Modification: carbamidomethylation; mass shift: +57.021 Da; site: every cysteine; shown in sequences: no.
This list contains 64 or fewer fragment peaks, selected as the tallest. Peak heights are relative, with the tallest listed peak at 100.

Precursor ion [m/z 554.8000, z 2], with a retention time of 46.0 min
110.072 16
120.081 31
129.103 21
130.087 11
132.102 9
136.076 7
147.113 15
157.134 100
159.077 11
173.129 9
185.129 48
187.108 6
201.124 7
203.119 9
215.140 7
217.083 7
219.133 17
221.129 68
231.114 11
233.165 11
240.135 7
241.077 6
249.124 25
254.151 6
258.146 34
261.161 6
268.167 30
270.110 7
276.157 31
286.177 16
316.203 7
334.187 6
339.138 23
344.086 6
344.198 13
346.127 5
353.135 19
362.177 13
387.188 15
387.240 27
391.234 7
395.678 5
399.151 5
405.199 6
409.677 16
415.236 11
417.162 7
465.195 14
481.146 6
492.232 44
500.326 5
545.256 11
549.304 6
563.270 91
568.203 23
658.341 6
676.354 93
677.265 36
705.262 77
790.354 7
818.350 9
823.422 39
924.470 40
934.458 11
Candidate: ALTFIASEEK
How sure: secure
Molecular formula: C50H81N11O17; Calculated mass: 1107.5812 Da; Backbone bonds with an ion: 8 of 9; Taxon: Homo sapiens; Order taken from the database: A1-L2
Peak labels: [(120.081, "imm F"), (129.103, "y1-H2O+"), (130.087, "y1-NH3+"), (147.113, "y1+"), (157.134, "a2+"), (159.077, "internal-AS"), (185.129, "b2+"), (215.140, "internal-LT"), (217.083, "internal-SE"), (221.129, "internal-TF-CO"), (231.114, "internal-TF-H2O"), (233.165, "internal-FI-CO"), (249.124, "internal-TF"), (258.146, "y2-H2O+"), (261.161, "internal-FI"), (268.167, "b3-H2O+"), (276.157, "y2+"), (286.177, "b3+"), (346.127, "internal-SEE"), (387.188, "y3-H2O+"), (405.199, "y3+"), (415.236, "b4-H2O+"), (417.162, "internal-ASEE"), (492.232, "y4+"), (545.256, "y5-H2O+"), (563.270, "y5+"), (658.341, "y6-H2O+"), (676.354, "y6+"), (823.422, "y7+"), (924.470, "y8+")]

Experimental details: Material from Homo sapiens was analysed. MS/MS fragmentation: HCD.